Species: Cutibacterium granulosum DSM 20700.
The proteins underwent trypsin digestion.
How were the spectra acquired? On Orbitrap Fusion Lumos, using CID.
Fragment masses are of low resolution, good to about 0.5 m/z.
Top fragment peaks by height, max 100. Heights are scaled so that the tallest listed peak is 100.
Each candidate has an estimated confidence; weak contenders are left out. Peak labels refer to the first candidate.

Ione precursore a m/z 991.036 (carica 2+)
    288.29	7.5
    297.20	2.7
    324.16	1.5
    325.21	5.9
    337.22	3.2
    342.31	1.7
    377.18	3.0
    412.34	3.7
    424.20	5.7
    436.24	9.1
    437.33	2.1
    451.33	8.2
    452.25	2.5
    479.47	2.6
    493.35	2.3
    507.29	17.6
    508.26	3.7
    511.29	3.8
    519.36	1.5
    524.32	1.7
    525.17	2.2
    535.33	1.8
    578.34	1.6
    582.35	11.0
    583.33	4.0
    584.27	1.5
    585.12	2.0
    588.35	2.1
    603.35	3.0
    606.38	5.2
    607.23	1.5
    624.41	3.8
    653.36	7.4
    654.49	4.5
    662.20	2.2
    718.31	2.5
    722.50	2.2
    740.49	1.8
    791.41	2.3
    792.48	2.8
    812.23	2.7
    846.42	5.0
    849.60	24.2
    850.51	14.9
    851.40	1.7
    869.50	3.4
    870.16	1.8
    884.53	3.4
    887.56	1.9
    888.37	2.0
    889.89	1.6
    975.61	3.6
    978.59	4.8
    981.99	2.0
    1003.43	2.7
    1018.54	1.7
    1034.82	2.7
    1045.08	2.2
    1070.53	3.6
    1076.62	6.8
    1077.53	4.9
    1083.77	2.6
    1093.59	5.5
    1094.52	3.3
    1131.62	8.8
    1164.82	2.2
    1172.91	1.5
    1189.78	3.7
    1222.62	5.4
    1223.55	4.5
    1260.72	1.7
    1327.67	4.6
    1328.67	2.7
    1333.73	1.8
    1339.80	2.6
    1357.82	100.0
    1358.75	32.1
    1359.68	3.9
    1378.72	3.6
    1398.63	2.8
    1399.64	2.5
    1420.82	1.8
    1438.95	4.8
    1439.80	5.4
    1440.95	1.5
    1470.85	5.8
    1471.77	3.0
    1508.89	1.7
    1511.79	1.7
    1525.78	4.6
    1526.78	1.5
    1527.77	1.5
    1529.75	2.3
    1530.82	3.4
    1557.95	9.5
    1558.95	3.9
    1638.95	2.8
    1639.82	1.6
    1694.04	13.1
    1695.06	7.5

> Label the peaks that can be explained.
* 288.29 = y2
* 297.20 = a4
* 325.21 = b4
* 424.20 = b5
* 493.35 = b6-18
* 511.29 = b6
* 603.35 = y5
* 606.38 = b7-18
* 607.23 = b7-18 isotope
* 624.41 = b7
* 718.31 = y6
* 792.48 = b9
* 846.42 = y7
* 975.61 = y8
* 1076.62 = y9
* 1077.53 = y9 isotope
* 1189.78 = y10
* 1339.80 = y12-18
* 1357.82 = y12
* 1358.75 = y12 isotope
* 1378.72 = b14
* 1470.85 = y13
* 1471.77 = y13 isotope
* 1557.95 = y14
* 1558.95 = y14 isotope
* 1638.95 = y15-18
* 1639.82 = y15-18 isotope
* 1694.04 = b17
* 1695.06 = b17 isotope

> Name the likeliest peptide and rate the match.
PGVAVSIPALTEKDEADLR, 99%

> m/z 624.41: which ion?
The peak at m/z 624.41 belongs to b7, i.e. the first 7 residues (PGVAVSI), charge 1+.

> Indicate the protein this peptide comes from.
Pyruvate kinase (L860_01990, A0A9X5LWA9), residues 146 to 164 (not unique: other genes encoding it, 1).

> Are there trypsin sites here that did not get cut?
Missed after K13; count 1.

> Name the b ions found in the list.
b4, b5, b6, b7, b9, b14 and b17.